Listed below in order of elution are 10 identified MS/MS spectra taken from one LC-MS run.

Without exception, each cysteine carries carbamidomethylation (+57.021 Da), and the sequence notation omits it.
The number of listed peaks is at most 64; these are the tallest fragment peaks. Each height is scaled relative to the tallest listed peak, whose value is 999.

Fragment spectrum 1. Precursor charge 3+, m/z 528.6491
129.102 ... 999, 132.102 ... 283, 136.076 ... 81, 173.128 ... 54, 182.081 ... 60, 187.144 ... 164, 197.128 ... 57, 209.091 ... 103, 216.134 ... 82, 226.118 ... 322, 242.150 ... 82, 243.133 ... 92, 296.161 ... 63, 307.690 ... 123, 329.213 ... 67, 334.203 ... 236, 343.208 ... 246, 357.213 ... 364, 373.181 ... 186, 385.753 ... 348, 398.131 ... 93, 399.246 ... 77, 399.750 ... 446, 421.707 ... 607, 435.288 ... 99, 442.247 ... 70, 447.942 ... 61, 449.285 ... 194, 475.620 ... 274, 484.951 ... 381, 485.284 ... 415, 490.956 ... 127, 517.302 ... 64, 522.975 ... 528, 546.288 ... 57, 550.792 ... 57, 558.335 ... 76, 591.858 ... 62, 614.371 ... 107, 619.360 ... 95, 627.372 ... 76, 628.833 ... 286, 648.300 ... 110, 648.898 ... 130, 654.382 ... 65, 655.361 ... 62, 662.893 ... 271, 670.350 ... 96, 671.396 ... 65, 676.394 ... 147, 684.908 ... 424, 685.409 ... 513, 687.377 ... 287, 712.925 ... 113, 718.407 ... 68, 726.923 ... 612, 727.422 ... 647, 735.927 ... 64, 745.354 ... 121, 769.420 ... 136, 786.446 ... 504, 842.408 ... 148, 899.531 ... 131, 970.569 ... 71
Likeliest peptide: SKNRKAIVERAAQL
Certainty: 99%
Modifications: none
Molecular formula: C67H122N24O20
Intensity explained: 51%
Protein match: Large ribosomal subunit protein eL32 (RPL32, P62910)
Assignments: 132.102 y1, 216.134 b2, 242.150 y2-H2O, 243.133 y2-NH3, 307.690 b5^2, 334.203 b6-H2O^2, 343.208 b6^2, 399.246 KNR internal, 399.750 b7^2, 449.285 b8^2, 522.975 precursor-NH3^3, 558.335 y5, 591.858 b10^2, 614.371 b5, 627.372 b11^2, 654.382 b12-NH3^2, 662.893 b12^2, 670.350 y6-NH3, 676.394 y12-NH3^2, 684.908 y12^2, 685.409 b6, 687.377 y6, 718.407 b13-NH3^2, 726.923 b13^2, 727.422 b13^2 13C, 769.420 y7-NH3, 786.446 y7, 899.531 y8, 970.569 y9

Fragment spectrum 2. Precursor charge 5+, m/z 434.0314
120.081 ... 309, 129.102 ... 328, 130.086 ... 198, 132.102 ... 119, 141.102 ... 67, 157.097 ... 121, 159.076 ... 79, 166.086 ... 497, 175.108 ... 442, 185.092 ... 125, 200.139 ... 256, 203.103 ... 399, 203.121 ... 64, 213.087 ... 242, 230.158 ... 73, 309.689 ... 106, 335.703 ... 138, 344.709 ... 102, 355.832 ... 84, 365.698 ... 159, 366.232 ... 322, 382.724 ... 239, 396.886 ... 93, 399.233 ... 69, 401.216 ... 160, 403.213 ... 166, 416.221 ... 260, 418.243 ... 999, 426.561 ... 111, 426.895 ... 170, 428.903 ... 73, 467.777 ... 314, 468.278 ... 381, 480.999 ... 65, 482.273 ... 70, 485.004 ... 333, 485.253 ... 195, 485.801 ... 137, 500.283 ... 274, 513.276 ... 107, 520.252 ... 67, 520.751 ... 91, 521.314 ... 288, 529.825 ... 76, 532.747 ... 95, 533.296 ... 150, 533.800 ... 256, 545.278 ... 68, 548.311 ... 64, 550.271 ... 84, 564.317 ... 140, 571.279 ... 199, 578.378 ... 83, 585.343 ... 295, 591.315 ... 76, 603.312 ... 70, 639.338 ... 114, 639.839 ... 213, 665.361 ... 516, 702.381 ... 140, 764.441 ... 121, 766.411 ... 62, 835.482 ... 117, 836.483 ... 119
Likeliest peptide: NIMREKNPDMVAGEKRKF picked at isotope +3
Certainty: 90%
Modifications: none
Molecular formula: C92H155N29O27S2
Intensity explained: 37%
Protein match: Eukaryotic translation initiation factor 2 subunit 2 (EIF2S2, P20042)
Assignments: 120.081 Imm-F, 166.086 y1, 200.139 a2, 382.724 y6^2, 418.243 y7^2, 426.561 y11^3, 426.895 y11^3 13C, 467.777 y8^2, 468.278 y8^2 13C, 533.296 y9^2, 533.800 y9^2 13C, 578.378 y4, 639.338 y11^2, 639.839 y11^2 13C, 764.441 y6, 835.482 y7, 836.483 y7 13C

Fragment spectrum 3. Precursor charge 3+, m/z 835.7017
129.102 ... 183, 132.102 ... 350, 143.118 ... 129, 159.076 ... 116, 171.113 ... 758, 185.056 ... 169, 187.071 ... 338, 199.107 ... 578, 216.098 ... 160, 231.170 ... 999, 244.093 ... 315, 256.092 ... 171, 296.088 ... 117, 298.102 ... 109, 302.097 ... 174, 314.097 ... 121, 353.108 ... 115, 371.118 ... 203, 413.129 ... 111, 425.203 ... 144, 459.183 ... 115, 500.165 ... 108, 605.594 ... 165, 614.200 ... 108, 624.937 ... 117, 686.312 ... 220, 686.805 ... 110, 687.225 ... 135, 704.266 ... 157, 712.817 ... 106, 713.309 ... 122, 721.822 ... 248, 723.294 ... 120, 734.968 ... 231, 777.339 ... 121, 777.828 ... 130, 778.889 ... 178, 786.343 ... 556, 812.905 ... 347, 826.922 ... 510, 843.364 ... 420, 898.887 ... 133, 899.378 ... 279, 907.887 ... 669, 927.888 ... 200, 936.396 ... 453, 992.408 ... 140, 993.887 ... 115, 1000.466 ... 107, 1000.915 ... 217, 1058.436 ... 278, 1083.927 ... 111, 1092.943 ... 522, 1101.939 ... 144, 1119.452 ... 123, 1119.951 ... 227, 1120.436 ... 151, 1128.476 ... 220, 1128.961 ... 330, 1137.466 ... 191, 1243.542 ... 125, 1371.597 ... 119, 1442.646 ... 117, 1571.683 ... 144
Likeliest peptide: TPPEGSSKSEQDQAENEGEDSAVL picked at isotope +1
Certainty: 99%
Modifications: none
Molecular formula: C100H158N28O47
Intensity explained: 66%
Assignments: 132.102 y1, 159.076 SA internal, 171.113 a2, 187.071 EG internal, 199.107 b2, 216.098 QD-CO internal, 231.170 y2, 244.093 QD internal, 302.097 GED internal, 425.203 b4, 712.817 b14-H2O^2, 713.309 b14-NH3^2, 721.822 b14^2, 777.339 b15-H2O^2, 777.828 b15-NH3^2, 786.343 b15^2, 843.364 b16^2, 898.887 b17-H2O^2, 899.378 b17-NH3^2, 907.887 b17^2, 927.888 b18-NH3^2, 936.396 b18^2, 992.408 b19-NH3^2, 1000.466 b10, 1000.915 b19^2, 1058.436 b20^2, 1092.943 b21-H2O^2, 1101.939 b21^2, 1128.961 b22-NH3^2, 1137.466 b22^2, 1243.542 b12, 1371.597 b13, 1442.646 b14, 1571.683 b15

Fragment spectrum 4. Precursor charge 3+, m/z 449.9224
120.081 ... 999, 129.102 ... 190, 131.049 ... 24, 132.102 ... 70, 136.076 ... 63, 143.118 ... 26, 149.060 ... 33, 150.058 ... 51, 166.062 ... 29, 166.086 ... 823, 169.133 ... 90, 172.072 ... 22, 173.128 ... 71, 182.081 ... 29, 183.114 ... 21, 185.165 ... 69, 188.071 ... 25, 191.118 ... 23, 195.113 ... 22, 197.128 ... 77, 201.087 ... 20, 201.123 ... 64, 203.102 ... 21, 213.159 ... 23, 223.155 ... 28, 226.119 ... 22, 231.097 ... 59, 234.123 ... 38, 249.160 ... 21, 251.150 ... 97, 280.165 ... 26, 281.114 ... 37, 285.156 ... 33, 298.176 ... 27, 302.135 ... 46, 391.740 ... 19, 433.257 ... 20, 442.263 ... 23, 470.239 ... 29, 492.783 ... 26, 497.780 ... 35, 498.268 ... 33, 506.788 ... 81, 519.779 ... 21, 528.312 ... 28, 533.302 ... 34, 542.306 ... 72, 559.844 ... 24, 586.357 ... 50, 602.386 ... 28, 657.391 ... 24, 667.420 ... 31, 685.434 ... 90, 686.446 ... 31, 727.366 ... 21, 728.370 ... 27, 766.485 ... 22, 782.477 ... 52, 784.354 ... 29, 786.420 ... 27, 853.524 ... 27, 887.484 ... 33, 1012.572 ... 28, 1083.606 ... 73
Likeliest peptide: KTKDLPVTEAVF
Certainty: 99%
Modifications: none
Molecular formula: C62H102N14O19
Intensity explained: 65%
Protein match: Leucine-rich PPR motif-containing protein, mitochondrial (LRPPRC, P42704)
Assignments: 120.081 Imm-F, 166.086 y1, 169.133 PV-CO internal, 173.128 VT-CO internal, 183.114 VT-H2O internal, 197.128 PV internal, 201.087 EA internal, 201.123 VT internal, 203.102 TE-CO internal, 231.097 TE internal, 280.165 PVT-H2O internal, 298.176 PVT internal, 302.135 TEA internal, 391.740 b7^2, 433.257 b8-H2O^2, 442.263 b8^2, 497.780 b9-H2O^2, 506.788 b9^2, 533.302 b10-H2O^2, 542.306 b10^2, 586.357 b5, 782.477 b7, 1012.572 b9, 1083.606 b10

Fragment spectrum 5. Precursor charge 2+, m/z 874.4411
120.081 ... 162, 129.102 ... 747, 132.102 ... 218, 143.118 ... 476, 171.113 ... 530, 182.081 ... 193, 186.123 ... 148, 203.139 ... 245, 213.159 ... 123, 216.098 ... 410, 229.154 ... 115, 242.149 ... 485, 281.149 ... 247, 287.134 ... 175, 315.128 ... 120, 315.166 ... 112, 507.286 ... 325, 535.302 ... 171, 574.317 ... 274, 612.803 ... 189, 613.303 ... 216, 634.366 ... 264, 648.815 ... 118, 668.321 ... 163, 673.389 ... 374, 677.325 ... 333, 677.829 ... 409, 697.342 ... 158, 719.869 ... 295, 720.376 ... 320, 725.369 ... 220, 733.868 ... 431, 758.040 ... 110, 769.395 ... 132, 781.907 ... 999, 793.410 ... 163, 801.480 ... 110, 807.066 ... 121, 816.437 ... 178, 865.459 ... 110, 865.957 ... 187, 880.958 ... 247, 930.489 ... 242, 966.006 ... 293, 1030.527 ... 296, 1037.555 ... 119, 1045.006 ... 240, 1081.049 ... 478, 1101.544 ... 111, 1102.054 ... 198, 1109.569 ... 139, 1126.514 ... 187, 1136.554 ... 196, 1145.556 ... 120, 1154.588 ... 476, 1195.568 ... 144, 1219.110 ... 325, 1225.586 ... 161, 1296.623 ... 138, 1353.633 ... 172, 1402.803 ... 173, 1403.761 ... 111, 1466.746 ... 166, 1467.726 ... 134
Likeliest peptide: AVAVGHVKMTDDELVY picked at isotope +1
Certainty: 99%
Modifications: none
Molecular formula: C77H123N19O25S
Intensity explained: 28%
Protein match: Large ribosomal subunit protein uL1 (RPL10A, P62906)
Assignments: 143.118 a2, 171.113 b2, 182.081 y1, 242.149 b3, 281.149 y2, 535.302 b6, 612.803 b12^2, 613.303 b12^2 13C, 634.366 b7, 668.321 b13-H2O^2, 677.325 b13^2, 677.829 b13^2 13C, 733.868 b14^2, 1109.569 b11, 1353.633 b13

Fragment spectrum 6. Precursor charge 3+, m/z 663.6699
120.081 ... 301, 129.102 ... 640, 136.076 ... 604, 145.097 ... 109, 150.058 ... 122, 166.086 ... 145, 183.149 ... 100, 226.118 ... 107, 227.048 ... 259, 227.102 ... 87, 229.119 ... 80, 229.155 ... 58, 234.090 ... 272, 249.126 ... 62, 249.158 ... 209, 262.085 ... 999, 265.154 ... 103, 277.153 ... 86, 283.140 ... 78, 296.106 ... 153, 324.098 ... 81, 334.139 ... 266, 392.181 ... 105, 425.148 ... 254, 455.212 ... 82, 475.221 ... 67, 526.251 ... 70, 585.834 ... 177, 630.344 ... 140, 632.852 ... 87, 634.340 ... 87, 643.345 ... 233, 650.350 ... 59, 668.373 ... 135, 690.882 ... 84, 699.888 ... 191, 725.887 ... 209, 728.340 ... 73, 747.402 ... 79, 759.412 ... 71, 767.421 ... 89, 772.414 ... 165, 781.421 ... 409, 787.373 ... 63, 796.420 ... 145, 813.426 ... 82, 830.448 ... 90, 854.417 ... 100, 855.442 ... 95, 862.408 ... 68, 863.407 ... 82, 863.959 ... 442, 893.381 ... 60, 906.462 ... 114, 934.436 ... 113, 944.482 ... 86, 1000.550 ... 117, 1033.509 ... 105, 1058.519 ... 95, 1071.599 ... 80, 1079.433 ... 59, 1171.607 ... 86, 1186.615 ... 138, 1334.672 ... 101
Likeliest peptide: TCYLDAGLARTTTGNKVF picked at isotope +1
Certainty: 90%
Modifications: only the fixed ones
Molecular formula: C86H138N24O28S
Intensity explained: 37%
Protein match: Large ribosomal subunit protein uL18 (RPL5, P46777)
Assignments: 120.081 Imm-F, 136.076 Imm-Y, 166.086 y1, 234.090 a2, 262.085 b2, 265.154 y2, 392.181 YLD internal, 425.148 b3, 632.852 y12^2, 668.373 y13^2, 725.887 y14^2, 855.442 y16-NH3^2, 863.959 y16^2

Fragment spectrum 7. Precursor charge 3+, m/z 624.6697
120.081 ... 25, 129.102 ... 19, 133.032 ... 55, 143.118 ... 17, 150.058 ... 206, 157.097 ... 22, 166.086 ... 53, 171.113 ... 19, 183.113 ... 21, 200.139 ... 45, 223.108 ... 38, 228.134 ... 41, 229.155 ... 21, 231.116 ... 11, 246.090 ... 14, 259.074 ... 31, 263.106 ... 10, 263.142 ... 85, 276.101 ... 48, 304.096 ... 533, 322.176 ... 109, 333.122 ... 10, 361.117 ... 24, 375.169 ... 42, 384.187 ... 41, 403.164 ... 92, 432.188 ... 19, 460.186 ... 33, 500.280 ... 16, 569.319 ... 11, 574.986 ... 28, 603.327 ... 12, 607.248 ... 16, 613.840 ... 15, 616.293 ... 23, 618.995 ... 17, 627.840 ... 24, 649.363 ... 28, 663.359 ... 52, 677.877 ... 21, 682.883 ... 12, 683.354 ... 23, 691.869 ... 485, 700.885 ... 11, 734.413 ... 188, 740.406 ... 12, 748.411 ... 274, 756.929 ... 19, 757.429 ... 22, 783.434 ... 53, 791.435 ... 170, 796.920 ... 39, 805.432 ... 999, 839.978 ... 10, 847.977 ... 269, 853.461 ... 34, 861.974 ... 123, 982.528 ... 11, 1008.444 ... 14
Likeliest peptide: NMIRQISRPSAAGINLM
Certainty: 99%
Modifications: none
Molecular formula: C78H138N26O23S2
Intensity explained: 54%
Protein match: ATP-dependent RNA helicase A (DHX9, Q08211)
Assignments: 143.118 GI-CO internal, 150.058 y1, 171.113 GI internal, 200.139 IN-CO internal, 228.134 IN internal, 246.090 b2, 263.142 y2, 384.187 PSAAG internal, 500.280 b8^2, 618.995 precursor-NH3^3, 627.840 b11^2, 663.359 b12^2, 683.354 b13-NH3^2, 691.869 b13^2, 748.411 b14^2, 796.920 b15-NH3^2, 805.432 b15^2, 853.461 b16-NH3^2, 861.974 b16^2, 982.528 b8-NH3

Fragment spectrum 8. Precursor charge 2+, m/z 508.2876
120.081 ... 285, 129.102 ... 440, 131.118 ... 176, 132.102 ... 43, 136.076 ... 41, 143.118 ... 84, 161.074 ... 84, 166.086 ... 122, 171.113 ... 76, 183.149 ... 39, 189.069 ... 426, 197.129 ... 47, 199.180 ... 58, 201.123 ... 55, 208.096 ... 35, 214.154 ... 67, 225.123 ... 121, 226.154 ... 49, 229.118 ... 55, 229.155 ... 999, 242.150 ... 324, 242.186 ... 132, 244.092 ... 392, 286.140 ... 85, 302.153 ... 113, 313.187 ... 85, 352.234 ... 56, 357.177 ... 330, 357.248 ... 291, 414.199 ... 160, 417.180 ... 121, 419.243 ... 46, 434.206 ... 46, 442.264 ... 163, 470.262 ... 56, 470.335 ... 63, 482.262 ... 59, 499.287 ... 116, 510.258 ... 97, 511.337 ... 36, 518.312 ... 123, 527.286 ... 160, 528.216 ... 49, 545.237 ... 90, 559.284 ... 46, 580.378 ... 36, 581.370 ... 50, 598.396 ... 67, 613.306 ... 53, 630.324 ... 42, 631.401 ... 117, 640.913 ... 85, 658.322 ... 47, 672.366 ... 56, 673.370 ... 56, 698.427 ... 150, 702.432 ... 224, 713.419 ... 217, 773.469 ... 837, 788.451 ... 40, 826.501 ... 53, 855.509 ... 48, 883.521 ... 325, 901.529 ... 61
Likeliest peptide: MGLDQIKPL picked at isotope +1
Certainty: 99%
Modifications: none
Molecular formula: C45H79N11O13S
Intensity explained: 43%
Protein match: Translocation protein SEC63 homolog (SEC63, Q9UGP8)
Assignments: 132.102 y1, 161.074 a2, 189.069 b2, 229.155 y2, 286.140 GLD internal, 302.153 b3, 357.177 LDQ internal, 357.248 y3, 414.199 GLDQ internal, 417.180 b4, 442.264 y8^2, 470.262 LDQI internal, 470.335 y4, 528.216 b5-NH3, 545.237 b5, 581.370 y5-NH3, 598.396 y5, 630.324 a6, 658.322 b6, 713.419 y6, 826.501 y7, 883.521 y8

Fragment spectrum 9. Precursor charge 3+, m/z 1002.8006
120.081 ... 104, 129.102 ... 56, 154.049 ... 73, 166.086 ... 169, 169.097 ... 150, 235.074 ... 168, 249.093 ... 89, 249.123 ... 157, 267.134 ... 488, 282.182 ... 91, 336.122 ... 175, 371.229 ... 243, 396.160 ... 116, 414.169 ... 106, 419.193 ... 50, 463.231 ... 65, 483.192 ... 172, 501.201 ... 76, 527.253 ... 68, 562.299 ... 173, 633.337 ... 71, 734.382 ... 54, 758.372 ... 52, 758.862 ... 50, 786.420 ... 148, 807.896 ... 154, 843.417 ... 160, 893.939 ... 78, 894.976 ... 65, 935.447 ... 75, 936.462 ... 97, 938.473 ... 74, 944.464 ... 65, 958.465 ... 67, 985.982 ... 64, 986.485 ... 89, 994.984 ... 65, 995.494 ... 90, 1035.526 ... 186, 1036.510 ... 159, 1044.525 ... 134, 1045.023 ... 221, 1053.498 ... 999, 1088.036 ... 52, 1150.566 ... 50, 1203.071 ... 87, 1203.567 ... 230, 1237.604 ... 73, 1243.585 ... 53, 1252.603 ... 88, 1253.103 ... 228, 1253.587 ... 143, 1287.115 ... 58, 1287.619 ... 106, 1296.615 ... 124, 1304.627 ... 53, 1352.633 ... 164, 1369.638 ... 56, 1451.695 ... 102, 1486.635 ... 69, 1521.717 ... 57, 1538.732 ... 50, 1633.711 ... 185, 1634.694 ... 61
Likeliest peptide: KKFGNSEFDPPGPNVATTTVSDDVSM(ox)TF picked at isotope +2
Certainty: 99%
Modifications: oxidation on M26
Molecular formula: C131H198N32O47S
Intensity explained: 70%
Protein match: Eukaryotic translation initiation factor 3 subunit G (EIF3G, O75821)
Assignments: 120.081 Imm-F, 129.102 b2^2, 166.086 y1, 235.074 SM(ox) internal, 249.123 y2-H2O, 267.134 y2, 336.122 SM(ox)T internal, 396.160 y3-H2O, 414.169 y3, 463.231 PPGPN internal, 483.192 y4-H2O, 501.201 y4, 527.253 b9^2, 562.299 PPGPNV internal, 758.372 b14^2, 807.896 b15^2, 843.417 b16^2, 893.939 b17^2, 935.447 b18-H2O^2, 938.473 b8, 944.464 b18^2, 985.982 b19-H2O^2, 986.485 b19-NH3^2, 994.984 b19^2, 995.494 b19^2 13C, 1035.526 b20-H2O^2, 1044.525 b20^2, 1045.023 b20^2 13C, 1053.498 b9, 1088.036 b21^2, 1150.566 b10, 1203.071 b23^2, 1203.567 b23^2 13C, 1243.585 b24-H2O^2, 1252.603 b24^2, 1253.103 b24^2 13C, 1287.115 b25-H2O^2, 1287.619 b25-H2O^2 13C, 1304.627 b12, 1369.638 b26^2

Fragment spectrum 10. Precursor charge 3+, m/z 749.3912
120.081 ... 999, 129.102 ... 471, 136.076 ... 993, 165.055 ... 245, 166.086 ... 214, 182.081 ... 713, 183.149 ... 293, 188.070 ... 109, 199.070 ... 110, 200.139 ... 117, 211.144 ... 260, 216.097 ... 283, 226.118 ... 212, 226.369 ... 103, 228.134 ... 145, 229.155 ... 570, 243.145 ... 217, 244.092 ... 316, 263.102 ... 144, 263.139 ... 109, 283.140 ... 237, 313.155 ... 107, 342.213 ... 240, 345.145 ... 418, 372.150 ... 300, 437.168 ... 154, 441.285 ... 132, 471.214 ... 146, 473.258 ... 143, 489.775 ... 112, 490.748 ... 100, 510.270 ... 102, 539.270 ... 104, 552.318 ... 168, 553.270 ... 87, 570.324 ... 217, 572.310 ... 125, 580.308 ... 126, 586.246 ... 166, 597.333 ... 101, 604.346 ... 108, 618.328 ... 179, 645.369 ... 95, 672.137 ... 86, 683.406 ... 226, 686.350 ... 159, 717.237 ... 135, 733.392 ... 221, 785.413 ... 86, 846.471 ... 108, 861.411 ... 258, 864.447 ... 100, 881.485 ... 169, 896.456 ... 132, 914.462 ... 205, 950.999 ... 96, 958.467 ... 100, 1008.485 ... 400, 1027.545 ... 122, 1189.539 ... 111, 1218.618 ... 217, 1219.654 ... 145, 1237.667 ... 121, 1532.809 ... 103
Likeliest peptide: NEQVDKFFPLIEVNKVYY picked at isotope +1
Certainty: 99%
Modifications: none
Molecular formula: C107H157N23O30
Intensity explained: 57%
Protein match: Replication protein A 70 kDa DNA-binding subunit (RPA1, P27694)
Assignments: 120.081 Imm-F, 136.076 Imm-Y, 182.081 y1, 183.149 PL-CO internal, 200.139 QV-CO internal, 211.144 PL internal, 216.097 a2, 228.134 QV internal, 243.145 NK internal, 244.092 b2, 263.139 VY internal, 342.213 VNK internal, 345.145 y2, 372.150 b3, 441.285 VNKV internal, 471.214 b4, 553.270 b9^2, 572.310 y4, 586.246 b5, 686.350 y5, 785.413 y6, 861.411 b7, 896.456 y7-H2O, 914.462 y7, 1008.485 b8, 1027.545 y8, 1218.618 b10, 1237.667 y10

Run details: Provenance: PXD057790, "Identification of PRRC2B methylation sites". Sample organism: Homo sapiens. The study asks whether arginines in the RG-rich regions of the human RNA-binding protein PRRC2B are methylated. HA-tagged PRRC2B was immunoprecipitated from transfected HEK 293T cells, digested with chymotrypsin and analysed by LC-MS/MS to map methylated arginines. Conditions of this sample: strain: HEK 293T; extract: chymotrypsin digest. Proteolytic enzyme: chymotrypsin. Instrument used: Q Exactive. Fragmentation used: HCD.